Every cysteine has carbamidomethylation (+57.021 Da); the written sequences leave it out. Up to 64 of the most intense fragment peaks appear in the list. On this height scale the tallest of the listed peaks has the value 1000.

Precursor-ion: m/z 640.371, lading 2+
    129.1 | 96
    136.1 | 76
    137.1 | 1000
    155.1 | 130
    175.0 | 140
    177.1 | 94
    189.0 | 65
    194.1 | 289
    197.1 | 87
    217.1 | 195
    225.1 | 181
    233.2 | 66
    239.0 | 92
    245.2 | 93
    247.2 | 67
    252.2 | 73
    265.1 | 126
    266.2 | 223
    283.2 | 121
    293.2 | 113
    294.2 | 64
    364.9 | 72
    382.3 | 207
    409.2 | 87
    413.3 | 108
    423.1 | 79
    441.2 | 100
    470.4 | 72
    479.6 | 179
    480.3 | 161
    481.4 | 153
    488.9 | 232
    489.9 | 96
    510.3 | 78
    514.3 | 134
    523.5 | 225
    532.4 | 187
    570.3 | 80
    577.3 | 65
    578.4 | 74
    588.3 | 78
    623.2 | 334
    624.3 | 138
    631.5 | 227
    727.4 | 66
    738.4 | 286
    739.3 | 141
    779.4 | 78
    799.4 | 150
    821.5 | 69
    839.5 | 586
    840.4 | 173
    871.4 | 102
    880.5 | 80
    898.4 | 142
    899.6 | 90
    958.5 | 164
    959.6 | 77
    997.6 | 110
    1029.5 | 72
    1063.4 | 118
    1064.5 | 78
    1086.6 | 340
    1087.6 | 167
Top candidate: GK(+8)GASGSFVVVQK(+8)
Posterior probability: 99%
Alternative assignments: none
PTMs: a heavy SILAC label on K2 and a heavy SILAC label on K13
Calculated mass: 1278.7267 Da
Intensity explained: 44%
Protein: Heterochromatin protein 1-binding protein 3 (HP1BP3, Q5SSJ5)
Residues: 221-233
Measured neutral mass: 1278.727 Da
Explained peaks:
  155.1 y1
  283.2 y2
  382.3 y3
  481.4 y4
  727.4 y6
  871.4 y8
  958.5 y9
  1029.5 y10
  1086.6 y11
  194.1 b2
  409.2 b5
  799.4 b9
  898.4 b10
  997.6 b11
  137.1 y1-H2O
  265.1 y2-H2O
  266.2 y2-NH3
  177.1 b2-NH3
  233.2 b3-H2O
  880.5 b10-H2O
  631.5 p-H2O^2
  899.6 b10 iso1
  959.6 y9 iso1
  1087.6 y11 iso1

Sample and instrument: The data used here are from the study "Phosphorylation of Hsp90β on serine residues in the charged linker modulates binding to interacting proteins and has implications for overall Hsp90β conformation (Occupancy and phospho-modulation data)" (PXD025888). This one is from Homo sapiens. Mass spectrometer: Orbitrap Fusion. Fragments were measured at unit resolution, so match them within 0.5 m/z.